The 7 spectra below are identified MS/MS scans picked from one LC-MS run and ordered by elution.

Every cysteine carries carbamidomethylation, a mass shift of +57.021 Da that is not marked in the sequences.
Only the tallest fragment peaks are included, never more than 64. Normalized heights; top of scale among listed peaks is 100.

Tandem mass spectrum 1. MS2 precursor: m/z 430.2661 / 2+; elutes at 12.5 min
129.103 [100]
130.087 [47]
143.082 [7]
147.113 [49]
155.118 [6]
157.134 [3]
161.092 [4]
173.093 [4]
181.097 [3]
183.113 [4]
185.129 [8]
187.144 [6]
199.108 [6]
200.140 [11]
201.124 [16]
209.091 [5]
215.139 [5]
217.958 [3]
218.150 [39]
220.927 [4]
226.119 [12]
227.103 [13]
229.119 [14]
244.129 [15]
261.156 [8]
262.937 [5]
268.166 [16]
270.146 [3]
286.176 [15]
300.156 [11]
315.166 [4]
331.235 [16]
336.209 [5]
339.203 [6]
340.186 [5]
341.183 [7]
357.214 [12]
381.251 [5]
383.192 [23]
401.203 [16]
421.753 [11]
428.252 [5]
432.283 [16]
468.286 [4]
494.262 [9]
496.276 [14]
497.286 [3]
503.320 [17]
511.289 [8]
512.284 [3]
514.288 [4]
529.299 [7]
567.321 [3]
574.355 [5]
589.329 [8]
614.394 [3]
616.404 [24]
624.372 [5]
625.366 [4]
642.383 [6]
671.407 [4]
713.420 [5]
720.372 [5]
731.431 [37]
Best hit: KDLATLAK, 99%
Fragment annotation: 129.103 [y1-H2O]; 147.113 [y1]; 130.087 [y1-NH3]; 218.150 [y2]; 731.431 [y7]; 616.404 [y6]; 503.320 [y5]; 401.203 [internal DLAT]; 268.166 [internal LAT-H2O]; 201.124 [y2-NH3]; 331.235 [y3]; 432.283 [y4]; 286.176 [internal LAT]; 244.129 [b2]; 229.119 [internal DL]; 227.103 [b2-NH3]; 226.119 [b2-H2O]; 357.214 [b3]; 300.156 [internal DLA]; 200.140 [y2-H2O]; 421.753 [prec-NH3++]; 185.129 [internal LA]; 511.289 [b5-H2O]; 529.299 [b5]; 339.203 [b3-H2O]; 187.144 [internal TL-CO]; 642.383 [b6]; 713.420 [b7]; 215.139 [internal TL]; 340.186 [b3-NH3]; 428.252 [b4]; 624.372 [b6-H2O]; 173.093 [internal AT]; 157.134 [internal LA-CO]

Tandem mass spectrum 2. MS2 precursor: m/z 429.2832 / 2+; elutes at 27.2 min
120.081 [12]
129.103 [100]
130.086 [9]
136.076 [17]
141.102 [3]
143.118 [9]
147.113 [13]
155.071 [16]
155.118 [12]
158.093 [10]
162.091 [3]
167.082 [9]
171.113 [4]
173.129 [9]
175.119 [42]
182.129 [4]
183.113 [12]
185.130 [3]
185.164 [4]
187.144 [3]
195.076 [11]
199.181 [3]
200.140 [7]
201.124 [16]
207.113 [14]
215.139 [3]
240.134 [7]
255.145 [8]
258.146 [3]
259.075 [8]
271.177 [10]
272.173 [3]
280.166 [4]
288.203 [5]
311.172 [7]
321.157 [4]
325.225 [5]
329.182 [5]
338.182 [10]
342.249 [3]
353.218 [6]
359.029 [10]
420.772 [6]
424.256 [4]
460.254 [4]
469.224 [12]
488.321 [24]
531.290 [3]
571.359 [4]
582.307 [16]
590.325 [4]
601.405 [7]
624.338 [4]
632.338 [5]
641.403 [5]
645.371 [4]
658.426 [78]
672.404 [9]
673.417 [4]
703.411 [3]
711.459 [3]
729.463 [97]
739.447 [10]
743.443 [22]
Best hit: KAGLSILR, 99%
Fragment annotation: 729.463 [y7]; 658.426 [y6]; 175.119 [y1]; 488.321 [y4]; 201.124 [internal LS]; 183.113 [b2-NH3]; 158.093 [y1-NH3]; 271.177 [y2-NH3]; 173.129 [internal LS-CO]; 143.118 [internal GL-CO]; 240.134 [b3-NH3]; 601.405 [y5]; 200.140 [b2]; 420.772 [prec-NH3++]; 353.218 [b4-NH3]; 288.203 [y2]; 641.403 [y6-NH3]; 329.182 [internal AGLS]; 171.113 [internal GL]; 182.129 [b2-H2O]; 711.459 [y7-H2O]; 258.146 [internal GLS]

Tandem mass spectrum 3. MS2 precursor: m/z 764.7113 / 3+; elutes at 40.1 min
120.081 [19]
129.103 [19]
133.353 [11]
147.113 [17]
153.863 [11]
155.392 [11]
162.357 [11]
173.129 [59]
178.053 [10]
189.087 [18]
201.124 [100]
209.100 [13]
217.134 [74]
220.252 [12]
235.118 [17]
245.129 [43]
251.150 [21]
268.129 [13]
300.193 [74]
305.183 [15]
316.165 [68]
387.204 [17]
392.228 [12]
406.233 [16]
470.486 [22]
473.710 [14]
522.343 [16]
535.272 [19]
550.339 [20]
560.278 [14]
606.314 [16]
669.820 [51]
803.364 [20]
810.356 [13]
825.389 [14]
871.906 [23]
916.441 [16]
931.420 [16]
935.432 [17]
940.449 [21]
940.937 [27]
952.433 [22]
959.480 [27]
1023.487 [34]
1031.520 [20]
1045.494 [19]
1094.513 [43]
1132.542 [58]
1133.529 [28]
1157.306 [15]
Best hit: SLVIHPSSTTHSELNEEQQR, 90%
Fragment annotation: 201.124 [b2]; 300.193 [b3]; 173.129 [a2]; 1132.542 [y9]; 871.906 [y15++]; 550.339 [b5]; 803.364 [y6]; 1045.494 [y8]; 522.343 [a5]; 931.420 [y16-H2O++]; 916.441 [y7]; 560.278 [y4]

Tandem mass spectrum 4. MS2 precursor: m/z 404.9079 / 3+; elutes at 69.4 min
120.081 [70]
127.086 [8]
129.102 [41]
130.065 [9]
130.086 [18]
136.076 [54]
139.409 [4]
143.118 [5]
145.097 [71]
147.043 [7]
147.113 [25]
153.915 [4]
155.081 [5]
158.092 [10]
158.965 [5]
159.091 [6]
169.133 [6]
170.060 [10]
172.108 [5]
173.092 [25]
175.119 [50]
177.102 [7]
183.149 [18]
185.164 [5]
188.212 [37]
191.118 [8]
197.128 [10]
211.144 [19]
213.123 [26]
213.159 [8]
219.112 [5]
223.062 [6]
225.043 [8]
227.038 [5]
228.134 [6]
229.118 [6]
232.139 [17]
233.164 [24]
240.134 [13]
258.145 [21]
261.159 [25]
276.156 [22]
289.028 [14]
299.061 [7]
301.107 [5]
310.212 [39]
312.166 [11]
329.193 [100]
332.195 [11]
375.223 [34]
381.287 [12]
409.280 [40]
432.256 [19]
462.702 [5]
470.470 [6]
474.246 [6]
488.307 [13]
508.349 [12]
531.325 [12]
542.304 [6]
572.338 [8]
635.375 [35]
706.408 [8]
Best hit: VPIVVYNVPGR, 99%
Fragment annotation: 329.193 [y3]; 136.076 [imm. Y]; 175.119 [y1]; 409.280 [b4]; 310.212 [b3]; 232.139 [y2]; 508.349 [b5]; 381.287 [a4]; 312.166 [y3-NH3]; 158.092 [y1-NH3]; 197.128 [b2]; 542.304 [y5]; 169.133 [a2]

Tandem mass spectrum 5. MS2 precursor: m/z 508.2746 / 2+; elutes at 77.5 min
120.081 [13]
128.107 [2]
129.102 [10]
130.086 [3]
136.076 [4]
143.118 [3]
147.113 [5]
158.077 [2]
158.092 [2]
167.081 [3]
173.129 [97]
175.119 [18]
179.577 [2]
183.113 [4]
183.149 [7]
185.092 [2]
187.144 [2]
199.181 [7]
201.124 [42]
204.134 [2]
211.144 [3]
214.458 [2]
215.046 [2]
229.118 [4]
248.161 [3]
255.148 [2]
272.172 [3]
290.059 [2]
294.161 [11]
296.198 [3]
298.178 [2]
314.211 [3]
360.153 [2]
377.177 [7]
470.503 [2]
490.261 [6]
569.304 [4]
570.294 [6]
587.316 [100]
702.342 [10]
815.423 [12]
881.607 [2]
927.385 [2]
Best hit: SLLDPLSDR, 99%
Fragment annotation: 587.316 [y5]; 173.129 [a2]; 201.124 [b2]; 175.119 [y1]; 815.423 [y7]; 294.161 [y5++]; 702.342 [y6]; 377.177 [y3]; 183.149 [internal PL-CO]; 490.261 [y4]; 570.294 [y5-NH3]; 569.304 [y5-H2O]; 183.113 [b2-H2O]; 229.118 [internal LD]; 211.144 [internal PL]; 296.198 [b3-H2O]; 314.211 [b3]; 298.178 [internal PLS]; 158.092 [y1-NH3]; 360.153 [y3-NH3]

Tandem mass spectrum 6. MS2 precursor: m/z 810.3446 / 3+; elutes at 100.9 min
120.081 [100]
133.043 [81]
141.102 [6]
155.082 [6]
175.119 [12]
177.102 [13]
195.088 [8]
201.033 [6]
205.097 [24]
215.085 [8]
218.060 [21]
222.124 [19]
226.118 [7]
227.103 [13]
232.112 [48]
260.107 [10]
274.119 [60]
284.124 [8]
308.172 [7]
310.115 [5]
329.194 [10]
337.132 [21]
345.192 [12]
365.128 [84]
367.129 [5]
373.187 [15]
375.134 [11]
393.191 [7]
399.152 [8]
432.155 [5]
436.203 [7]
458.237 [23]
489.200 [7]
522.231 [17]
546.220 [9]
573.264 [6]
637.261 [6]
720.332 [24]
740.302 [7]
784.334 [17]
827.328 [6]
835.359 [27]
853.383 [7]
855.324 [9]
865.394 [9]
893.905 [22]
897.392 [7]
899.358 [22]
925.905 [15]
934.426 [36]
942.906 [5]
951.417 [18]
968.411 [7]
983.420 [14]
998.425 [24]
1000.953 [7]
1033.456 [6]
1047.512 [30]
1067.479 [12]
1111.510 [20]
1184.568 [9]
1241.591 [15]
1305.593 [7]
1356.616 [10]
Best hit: FGCVDGPEFDGHLVDFDEAM[Oxidation]R, 99%
Fragment annotation: 120.081 [imm. F]; 365.128 [b3]; 133.043 [imm. C(cam)]; 934.426 [y8-CH4SO]; 1047.512 [y9-CH4SO]; 835.359 [y7-CH4SO]; 720.332 [y6-CH4SO]; 998.425 [y8]; 205.097 [b2]; 458.237 [y4-CH4SO]; 899.358 [y7]; 893.905 [y16-CH4SO++]; 337.132 [a3]; 1111.510 [y9]; 951.417 [y17-CH4SO++]; 784.334 [y6]; 522.231 [y4]; 925.905 [y16++]; 1241.591 [y11-CH4SO]; 983.420 [y17++]; 177.102 [a2]; 175.119 [y1]; 375.134 [internal CVD]; 329.194 [y3-CH4SO]; 1356.616 [y12-CH4SO]; 546.220 [internal PEFDG]; 865.394 [y15-CH4SO++]; 1184.568 [y10-CH4SO]; 399.152 [internal DGPE]; 284.124 [internal GPE]; 1305.593 [y11]; 393.191 [y3]; 897.392 [y15++]; 489.200 [internal PEFD]; 308.172 [internal GHL]; 637.261 [y5]; 573.264 [y5-CH4SO]; 432.155 [internal GCVD]; 310.115 [internal DGH]

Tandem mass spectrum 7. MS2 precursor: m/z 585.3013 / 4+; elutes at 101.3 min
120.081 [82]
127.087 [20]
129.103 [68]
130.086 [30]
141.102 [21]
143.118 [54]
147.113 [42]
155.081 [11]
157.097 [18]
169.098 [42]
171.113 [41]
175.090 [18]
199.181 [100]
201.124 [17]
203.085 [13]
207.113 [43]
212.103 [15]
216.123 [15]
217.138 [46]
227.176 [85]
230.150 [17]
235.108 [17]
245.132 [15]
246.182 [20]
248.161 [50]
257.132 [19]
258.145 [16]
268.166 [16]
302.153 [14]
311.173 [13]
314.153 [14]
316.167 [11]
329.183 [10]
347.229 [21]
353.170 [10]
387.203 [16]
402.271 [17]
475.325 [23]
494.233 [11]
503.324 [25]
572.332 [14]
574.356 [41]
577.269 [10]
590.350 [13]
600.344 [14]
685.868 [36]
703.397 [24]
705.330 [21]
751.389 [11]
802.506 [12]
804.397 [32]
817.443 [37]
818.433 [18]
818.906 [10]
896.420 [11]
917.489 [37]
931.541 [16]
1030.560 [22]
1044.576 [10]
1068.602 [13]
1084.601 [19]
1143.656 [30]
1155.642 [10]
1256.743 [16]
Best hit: VAMLSFSTMGSASHELVDKVTK, 99%
Fragment annotation: 120.081 [imm. F]; 129.103 [y1-H2O]; 143.118 [a2]; 248.161 [y2]; 147.113 [y1]; 171.113 [b2]; 685.868 [y13++]; 130.086 [y1-NH3]; 475.325 [y4]; 347.229 [y3]; 230.150 [y2-H2O]; 931.541 [y8]; 302.153 [b3]; 1068.602 [y9]; 590.350 [y5]; 802.506 [y7]; 751.389 [y14++]; 316.167 [internal AML]; 1155.642 [y10]

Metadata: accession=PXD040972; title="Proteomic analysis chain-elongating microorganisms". Sample conditions: organism: Clostridium kluyveri-dominated enrichment culture; material: cell pellet; medium: mineral medium. For digestion, trypsin was used. MS instrument: Q Exactive | fragmentation: HCD.